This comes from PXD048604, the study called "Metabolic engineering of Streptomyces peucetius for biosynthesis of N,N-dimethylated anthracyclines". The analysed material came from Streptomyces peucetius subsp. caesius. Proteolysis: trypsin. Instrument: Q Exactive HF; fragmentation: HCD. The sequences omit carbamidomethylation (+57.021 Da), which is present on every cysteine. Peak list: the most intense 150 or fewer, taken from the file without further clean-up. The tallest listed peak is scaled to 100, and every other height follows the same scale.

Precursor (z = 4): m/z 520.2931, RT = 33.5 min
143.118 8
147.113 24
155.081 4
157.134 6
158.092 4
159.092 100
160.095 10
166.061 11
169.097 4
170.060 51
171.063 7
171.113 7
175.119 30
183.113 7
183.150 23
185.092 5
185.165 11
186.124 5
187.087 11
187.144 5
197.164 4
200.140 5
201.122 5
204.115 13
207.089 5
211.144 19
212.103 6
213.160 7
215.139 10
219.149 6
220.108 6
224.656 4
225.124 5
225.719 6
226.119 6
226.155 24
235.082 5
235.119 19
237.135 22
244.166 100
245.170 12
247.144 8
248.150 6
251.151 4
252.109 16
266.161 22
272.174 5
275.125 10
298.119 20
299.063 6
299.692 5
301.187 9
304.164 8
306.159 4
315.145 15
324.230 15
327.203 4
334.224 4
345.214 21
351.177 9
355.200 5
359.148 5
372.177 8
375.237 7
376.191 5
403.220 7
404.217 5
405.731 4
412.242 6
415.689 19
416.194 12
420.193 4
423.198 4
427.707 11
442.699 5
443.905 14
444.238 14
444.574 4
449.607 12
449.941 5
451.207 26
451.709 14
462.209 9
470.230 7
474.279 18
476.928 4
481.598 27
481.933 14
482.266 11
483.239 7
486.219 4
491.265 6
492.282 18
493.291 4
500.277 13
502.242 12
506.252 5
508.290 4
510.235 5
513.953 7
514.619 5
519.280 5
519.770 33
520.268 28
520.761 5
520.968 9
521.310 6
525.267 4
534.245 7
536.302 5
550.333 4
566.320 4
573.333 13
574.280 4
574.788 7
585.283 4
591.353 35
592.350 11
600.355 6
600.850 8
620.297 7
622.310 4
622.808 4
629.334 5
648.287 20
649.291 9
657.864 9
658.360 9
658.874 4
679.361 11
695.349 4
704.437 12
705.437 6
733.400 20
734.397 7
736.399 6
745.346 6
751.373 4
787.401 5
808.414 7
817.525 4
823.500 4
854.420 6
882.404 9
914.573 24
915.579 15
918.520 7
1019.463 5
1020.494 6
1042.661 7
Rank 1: WQVHNPHHKPLIVFTPK
Reliability: near certain, 99%
Precursor mass error: +2.8 ppm
Matched intensity: 36%
Cleavages seen: 10 of 16
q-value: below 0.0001
Measured neutral mass: 2077.143 Da
Order taken from the database: W1-Q2, V3-H8
Peak assignments:
  147.113 y1+
  244.166 y2+
  345.214 y3+
  492.282 y4+
  591.353 y5+
  704.437 y6+
  817.525 y7+
  914.573 y8+
  1042.661 y9+
  315.145 b2+
  226.155 y2-H2O+
  327.203 y3-H2O+
  298.119 b2-NH3+
  534.245 b4-NH3+
  648.287 b5-NH3+
  745.346 b6-NH3+
  882.404 b7-NH3+
  1019.463 b8-NH3+
  510.235 b8-NH3++
  574.280 b9-NH3++
  622.310 b10-H2O++
  324.230 int PLI
  351.177 int VHN
  372.177 int PHH
  403.220 int HHK
  486.219 int HNPH
  500.277 int PHHK
  159.092 imm. W
  160.095 imm. W iso1
  245.170 y2+ iso1
  622.808 b10-H2O++ iso1
  649.291 b5-NH3+ iso1
  705.437 y6+ iso1
  915.579 y8+ iso1